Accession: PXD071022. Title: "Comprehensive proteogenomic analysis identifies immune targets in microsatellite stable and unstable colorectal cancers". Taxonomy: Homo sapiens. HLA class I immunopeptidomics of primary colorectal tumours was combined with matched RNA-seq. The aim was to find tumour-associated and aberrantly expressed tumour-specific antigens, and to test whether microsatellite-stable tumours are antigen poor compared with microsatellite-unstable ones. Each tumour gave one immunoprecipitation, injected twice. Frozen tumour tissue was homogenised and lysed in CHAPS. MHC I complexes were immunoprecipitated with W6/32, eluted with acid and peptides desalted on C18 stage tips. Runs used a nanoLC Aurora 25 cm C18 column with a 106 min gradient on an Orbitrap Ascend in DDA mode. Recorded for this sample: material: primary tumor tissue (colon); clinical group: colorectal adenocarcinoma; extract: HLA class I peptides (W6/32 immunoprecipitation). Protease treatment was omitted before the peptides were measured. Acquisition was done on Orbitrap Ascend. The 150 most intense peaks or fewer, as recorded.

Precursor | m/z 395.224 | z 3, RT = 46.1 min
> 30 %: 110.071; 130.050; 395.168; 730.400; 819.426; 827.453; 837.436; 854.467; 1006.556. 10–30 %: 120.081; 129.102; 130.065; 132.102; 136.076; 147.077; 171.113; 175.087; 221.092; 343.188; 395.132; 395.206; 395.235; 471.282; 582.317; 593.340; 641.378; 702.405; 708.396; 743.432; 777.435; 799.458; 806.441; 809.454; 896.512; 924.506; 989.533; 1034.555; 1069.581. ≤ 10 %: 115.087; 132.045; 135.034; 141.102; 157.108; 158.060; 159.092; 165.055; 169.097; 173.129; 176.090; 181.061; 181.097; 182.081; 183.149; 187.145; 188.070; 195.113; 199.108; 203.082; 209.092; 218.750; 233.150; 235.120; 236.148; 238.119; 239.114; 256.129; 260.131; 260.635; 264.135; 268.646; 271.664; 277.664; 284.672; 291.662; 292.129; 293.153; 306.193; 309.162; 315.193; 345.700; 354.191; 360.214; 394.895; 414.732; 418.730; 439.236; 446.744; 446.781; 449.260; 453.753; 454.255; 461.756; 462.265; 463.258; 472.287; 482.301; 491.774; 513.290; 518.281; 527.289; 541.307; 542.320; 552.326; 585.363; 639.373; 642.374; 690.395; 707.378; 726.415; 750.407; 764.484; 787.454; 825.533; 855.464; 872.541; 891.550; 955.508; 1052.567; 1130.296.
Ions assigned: y1 at 132.102 | imm W at 159.092 | y2 at 233.150 | b3 2+ at 236.148 | b4 2+ at 284.672 | a2 at 315.193 | b2 at 343.188 | b7-H2O 2+ at 418.730 | b3-NH3 at 454.255 | b3 at 471.282 | b3 13C at 472.287 | y5-H2O at 527.289 | b5 at 639.373 | b6-H2O at 708.396 | b7-NH3 at 837.436 | b7 at 854.467 | b7 13C at 855.464 | b9-H2O at 1034.555 | b9 at 1052.567
Peptide: RWKPASQPTI (confidence 0.99)
Formula: C54H86N16O14 | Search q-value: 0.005 | Source protein: HLA class I histocompatibility antigen, alpha chain E (HLA-E, P13747) | Residues: 294-303 | Organism: Homo sapiens | Neutral mass: 1182.650 Da